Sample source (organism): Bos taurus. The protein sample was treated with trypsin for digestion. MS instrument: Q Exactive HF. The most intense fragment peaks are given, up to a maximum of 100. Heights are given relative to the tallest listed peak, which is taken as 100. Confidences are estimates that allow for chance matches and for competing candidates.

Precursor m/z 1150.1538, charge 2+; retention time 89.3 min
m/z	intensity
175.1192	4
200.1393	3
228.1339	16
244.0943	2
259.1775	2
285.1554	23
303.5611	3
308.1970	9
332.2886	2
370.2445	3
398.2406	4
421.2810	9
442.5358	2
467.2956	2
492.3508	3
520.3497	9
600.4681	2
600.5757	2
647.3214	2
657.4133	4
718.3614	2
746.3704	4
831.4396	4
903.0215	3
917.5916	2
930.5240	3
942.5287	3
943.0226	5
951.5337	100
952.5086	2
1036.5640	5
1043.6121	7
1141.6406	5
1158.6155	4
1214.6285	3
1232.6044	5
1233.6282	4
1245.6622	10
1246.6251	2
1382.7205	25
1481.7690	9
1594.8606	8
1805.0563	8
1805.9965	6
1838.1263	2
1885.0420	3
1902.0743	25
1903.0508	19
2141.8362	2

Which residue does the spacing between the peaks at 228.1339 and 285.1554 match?
The match is glycine (G): gap 57.0215, residue mass 57.0215.

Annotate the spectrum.
175.1192 -> y_1 +R, 647.3214 -> y_5, 718.3614 -> y_6 +A, 831.4396 -> y_7 +L, 930.5240 -> y_8 +V, 1043.6121 -> y_9 +L, 1158.6155 -> y_10 +D, 1245.6622 -> y_11 +S, 1382.7205 -> y_12 +H, 1481.7690 -> y_13 +V, 1594.8606 -> y_14 +L, 903.0215 -> y_16^2 +PI, 1902.0743 -> y_17 +P, 951.5337 -> y_17^2, 228.1339 -> b_2 +NL, 285.1554 -> b_3 +G, 398.2406 -> b_4 +L, 917.5916 -> b_9, 1885.0420 -> y_17-NH3, 942.5287 -> y_17-H2O^2, 943.0226 -> y_17-NH3^2, 200.1393 -> a_2, 370.2445 -> a_4, 1141.6406 -> p-NH3^2, 308.1970 -> int. LPP, 421.2810 -> int. LPPI, 520.3497 -> int. PPILV, 657.4133 -> int. PPILVH

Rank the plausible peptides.
NLGLPPILVHSDLVLANWATR
Estimated confidence: near certain, 99%
Close rivals: none found

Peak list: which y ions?
y1, y5, y6, y7, y8, y9, y10, y11, y12, y13, y14, y16 and y17.

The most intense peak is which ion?
m/z 951.5337 represents y_17^2, namely the last 17 residues (PPILVHSDLVLANWATR), charge 2+.

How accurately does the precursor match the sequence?
Against the calculated m/z of 1150.1497, the error is +3.6 ppm.

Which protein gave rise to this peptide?
Indoleamine 2,3-dioxygenase 2 (IDO2, E1BPE1), residues 121 to 141.